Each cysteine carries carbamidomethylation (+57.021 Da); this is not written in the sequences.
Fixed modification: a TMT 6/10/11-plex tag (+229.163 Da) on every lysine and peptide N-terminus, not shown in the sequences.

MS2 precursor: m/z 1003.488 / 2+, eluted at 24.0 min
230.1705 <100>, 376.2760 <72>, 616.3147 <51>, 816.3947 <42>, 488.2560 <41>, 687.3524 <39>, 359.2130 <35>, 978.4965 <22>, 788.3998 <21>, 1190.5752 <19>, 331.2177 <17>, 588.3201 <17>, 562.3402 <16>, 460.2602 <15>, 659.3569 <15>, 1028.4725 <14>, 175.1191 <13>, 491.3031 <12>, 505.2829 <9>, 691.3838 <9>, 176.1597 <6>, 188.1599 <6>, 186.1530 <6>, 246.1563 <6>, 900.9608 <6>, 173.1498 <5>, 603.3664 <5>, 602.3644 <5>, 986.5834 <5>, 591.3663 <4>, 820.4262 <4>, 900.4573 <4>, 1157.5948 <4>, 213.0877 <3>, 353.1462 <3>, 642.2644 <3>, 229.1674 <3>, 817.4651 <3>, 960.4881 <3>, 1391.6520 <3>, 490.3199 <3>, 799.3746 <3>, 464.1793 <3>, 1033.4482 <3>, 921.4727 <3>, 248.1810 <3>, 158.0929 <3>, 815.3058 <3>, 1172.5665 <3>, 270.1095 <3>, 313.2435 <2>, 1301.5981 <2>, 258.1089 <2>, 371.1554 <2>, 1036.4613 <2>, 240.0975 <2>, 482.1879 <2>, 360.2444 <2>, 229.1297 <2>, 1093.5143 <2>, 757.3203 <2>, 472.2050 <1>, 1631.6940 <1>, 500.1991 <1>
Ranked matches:
* EEQAEPDGTEEADK (confidence 99%)
Share of listed intensity explained: 82%
Cleavages seen: 13 of 13
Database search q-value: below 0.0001
Source protein: Myosin-7 (Myh7, Q91Z83)
Position in protein: 370-383
Protein's organism: Mus musculus
Neutral mass: 2004.961 Da
Marked peaks:
internal PD: 213.0877
cleaved tag: 230.1705
internal EQ-H2O: 240.0975
internal EQ: 258.1089
internal PDG: 270.1095
a1: 331.2177
b1: 359.2130
internal PDGT: 371.1554
y1: 376.2760
a2: 460.2602
b2: 488.2560
y2: 491.3031
internal PDGTE: 500.1991
y3: 562.3402
a3: 588.3201
b3: 616.3147
a4: 659.3569
b4: 687.3524
y4: 691.3838
a5: 788.3998
b5-NH3: 799.3746
b5: 816.3947
y5: 820.4262
y6: 921.4727
y7-H2O: 960.4881
y7: 978.4965
b7: 1028.4725
y8: 1093.5143
y9-H2O: 1172.5665
y9: 1190.5752
y10-H2O: 1301.5981

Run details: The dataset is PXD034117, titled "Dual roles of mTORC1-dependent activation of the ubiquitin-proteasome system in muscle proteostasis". The origin of the sample is Mus musculus. Conditions of this sample: material: skeletal muscle. Protease: trypsin. Which instrument? Q Exactive HF.